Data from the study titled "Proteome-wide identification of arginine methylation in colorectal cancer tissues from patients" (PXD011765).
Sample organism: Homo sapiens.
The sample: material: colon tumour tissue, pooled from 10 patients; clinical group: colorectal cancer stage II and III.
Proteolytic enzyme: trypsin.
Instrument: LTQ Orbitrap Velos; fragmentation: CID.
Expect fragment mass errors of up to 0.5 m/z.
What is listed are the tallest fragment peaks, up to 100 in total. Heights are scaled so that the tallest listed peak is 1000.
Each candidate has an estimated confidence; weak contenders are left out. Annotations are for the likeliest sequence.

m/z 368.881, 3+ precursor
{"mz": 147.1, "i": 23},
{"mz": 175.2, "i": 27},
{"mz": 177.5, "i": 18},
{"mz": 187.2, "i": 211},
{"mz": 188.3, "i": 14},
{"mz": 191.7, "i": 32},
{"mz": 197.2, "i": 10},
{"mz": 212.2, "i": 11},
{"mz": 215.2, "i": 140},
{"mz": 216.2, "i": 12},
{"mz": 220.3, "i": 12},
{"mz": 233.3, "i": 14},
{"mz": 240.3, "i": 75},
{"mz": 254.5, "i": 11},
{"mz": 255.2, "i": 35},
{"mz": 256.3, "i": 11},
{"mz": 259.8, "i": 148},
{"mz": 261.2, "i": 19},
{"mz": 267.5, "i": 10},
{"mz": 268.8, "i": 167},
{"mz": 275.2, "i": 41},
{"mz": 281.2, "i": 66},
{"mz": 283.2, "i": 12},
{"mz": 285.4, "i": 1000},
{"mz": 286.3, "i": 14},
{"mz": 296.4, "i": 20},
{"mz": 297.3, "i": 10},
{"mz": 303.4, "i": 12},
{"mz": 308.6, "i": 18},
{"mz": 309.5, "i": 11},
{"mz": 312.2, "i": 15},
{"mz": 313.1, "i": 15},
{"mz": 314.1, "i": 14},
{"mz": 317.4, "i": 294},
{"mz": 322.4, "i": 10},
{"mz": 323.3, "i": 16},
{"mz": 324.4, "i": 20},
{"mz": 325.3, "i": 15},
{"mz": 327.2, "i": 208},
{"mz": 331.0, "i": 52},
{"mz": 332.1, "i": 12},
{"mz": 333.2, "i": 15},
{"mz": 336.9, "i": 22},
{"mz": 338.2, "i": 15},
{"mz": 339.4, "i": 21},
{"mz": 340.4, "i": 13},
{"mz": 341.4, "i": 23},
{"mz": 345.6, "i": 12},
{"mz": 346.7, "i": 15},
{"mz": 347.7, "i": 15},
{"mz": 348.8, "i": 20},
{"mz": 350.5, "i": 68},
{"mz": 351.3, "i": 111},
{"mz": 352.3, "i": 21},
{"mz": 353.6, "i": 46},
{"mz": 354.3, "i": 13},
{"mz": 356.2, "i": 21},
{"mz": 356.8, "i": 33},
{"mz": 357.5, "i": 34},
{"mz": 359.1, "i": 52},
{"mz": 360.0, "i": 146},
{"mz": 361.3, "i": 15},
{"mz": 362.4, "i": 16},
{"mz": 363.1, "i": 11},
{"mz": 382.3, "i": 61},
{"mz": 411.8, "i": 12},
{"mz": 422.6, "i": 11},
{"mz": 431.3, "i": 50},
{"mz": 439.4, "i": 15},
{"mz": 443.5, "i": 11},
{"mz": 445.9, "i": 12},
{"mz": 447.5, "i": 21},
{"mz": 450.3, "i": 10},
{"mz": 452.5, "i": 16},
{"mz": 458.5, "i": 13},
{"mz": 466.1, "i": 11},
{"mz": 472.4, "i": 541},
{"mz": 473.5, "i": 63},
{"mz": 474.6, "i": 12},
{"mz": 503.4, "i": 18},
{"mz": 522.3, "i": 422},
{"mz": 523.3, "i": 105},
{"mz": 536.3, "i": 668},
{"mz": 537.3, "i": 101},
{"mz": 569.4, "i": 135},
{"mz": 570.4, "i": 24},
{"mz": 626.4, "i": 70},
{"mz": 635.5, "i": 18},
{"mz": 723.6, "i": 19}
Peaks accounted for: 175.2 [y1] | 472.4 [y4] | 569.4 [y5] | 285.4 [y5++] | 626.4 [y6] | 382.3 [b4] | 191.7 [b4++] | 240.3 [b5++] | 536.3 [b6] | 268.8 [b6++] | 317.4 [b7++] | 259.8 [b6-H2O++] | 473.5 [y4 13C] | 537.3 [b6 13C] | 570.4 [y5 13C]
Putative IDs:
1. R[Methyl]GGPPGPPISR | high, 99%
Modifications: methylation on R1
Formula: C48H81N17O13
Monoisotopic mass: 1103.6200 Da
Explained intensity: 56%
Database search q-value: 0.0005
Source protein: Eukaryotic translation initiation factor 4 gamma 1 (EIF4G1, Q04637)
Precursor neutral mass: 1103.621 Da
Stretches of unproven order: R1-P4, P8-S10